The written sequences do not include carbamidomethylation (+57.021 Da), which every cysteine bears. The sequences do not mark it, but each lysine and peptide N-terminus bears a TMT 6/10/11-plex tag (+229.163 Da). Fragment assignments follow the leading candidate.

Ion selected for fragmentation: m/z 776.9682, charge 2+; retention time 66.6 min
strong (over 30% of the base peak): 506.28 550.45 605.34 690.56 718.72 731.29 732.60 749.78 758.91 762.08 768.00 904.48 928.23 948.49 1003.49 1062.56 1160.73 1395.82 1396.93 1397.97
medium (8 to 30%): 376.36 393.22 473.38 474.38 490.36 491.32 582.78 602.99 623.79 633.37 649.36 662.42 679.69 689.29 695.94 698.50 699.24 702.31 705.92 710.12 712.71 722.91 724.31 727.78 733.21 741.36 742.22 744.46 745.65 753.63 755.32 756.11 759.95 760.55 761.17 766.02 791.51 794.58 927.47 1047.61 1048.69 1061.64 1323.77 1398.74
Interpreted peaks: y1 (376.36); y3 (550.45); y4 (649.36); y7 (948.49); y8 (1047.61); y9 (1160.73); b1 (393.22); b2 (506.28); b3 (605.34); b4 (662.42); b5 (791.51); b6 (904.48); b7 (1003.49); y5-H2O (744.46); precursor-H2O++ (768.00); y8 13C (1048.69)
Peptide: YLVGELVSSK
ID confidence: 99%
Calculated monoisotopic mass: 1551.9278 Da; Cleavages seen: 8 of 9; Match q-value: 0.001; From protein: Chromosome-associated kinesin KIF4 (Kif4, P33174); Location: 870-879

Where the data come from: Sampled organism(s): Mus musculus. Recorded for this sample: strain: embryonic stem cells; material: cells; extract: CAPTURE2.0 biotin pull-down (biotinylated dCas9 with MIR-targeting sgRNAs). The sample was digested using trypsin. How were the spectra acquired? On Orbitrap Eclipse, using CID. MS2 resolution: low (0.5 m/z tolerance).